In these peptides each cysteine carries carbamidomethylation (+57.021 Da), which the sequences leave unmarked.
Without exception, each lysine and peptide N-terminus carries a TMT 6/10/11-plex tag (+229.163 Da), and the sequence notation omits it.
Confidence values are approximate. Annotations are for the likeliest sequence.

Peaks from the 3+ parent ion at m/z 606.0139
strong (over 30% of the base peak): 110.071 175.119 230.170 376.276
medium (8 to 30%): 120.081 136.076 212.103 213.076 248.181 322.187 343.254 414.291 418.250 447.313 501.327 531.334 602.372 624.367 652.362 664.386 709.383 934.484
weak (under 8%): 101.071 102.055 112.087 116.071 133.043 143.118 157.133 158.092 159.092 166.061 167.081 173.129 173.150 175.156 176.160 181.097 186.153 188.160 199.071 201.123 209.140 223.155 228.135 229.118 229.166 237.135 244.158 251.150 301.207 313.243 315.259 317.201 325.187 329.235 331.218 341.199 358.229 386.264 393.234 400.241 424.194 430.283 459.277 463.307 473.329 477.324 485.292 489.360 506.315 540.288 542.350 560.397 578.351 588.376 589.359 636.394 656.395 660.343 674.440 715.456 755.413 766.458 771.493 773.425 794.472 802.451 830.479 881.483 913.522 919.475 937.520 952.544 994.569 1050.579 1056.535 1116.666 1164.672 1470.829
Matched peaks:
175.119	y1
540.288	y4
766.458	y6
881.483	y7
994.569	y8
1164.672	y10
331.218	b1
418.250	b2
652.362	b4
709.383	b5
1050.579	b8
158.092	y1-NH3
424.194	y3-NH3
400.241	b2-H2O
459.277	b7-H2O(2+)
624.367	a4
102.055	immonium E
110.071	immonium H
112.087	immonium R-NH3
230.170	intact tag
Matches:
#1 TSPHGILDILVHER | near certain, 99%
Molecular formula: C78[13C]4H135N22[15N]O23
Calculated mass: 1815.0206 Da
Precursor mass error: -0.4 ppm
Cleavages seen: 9 of 13
Observed mass: 1815.020 Da
Residues whose order the peaks leave open: P3-H4, V11-E13

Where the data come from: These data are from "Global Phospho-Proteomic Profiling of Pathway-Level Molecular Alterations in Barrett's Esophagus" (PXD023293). In terms of species, the sample is from Homo sapiens. Pilot study mapping proteome and phosphoproteome changes in Barrett's esophagus lesions versus paired adjacent normal squamous tissue and biopsies from non-Barrett's patients. Two cohorts of ten biopsies each (discovery, deeply fractionated; validation, shallow) were TMT-multiplexed, with phosphopeptide enrichment. The sample: material: esophageal biopsy; multiplexed: Barrett's esophagus, paired adjacent normal and non-Barrett's control biopsies. Protease: trypsin. Spectra from Q Exactive HF-X. Peaks come from MaxQuant's processed lists, in which most multiply charged fragments are given as 1+.